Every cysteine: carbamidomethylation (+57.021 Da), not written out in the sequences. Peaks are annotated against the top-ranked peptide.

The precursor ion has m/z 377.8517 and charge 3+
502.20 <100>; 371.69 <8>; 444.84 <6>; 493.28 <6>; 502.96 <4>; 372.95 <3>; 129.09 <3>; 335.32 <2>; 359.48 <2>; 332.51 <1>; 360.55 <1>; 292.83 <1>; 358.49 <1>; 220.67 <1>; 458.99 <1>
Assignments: nothing assigned
Suggested sequence: not identified

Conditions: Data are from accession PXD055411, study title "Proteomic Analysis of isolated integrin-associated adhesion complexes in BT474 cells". Organism: Homo sapiens. Sample details: strain: BT474; material: isolated integrin-associated adhesion complexes. Run on LTQ FT. The fragment scans are low resolution (about ±0.5 m/z).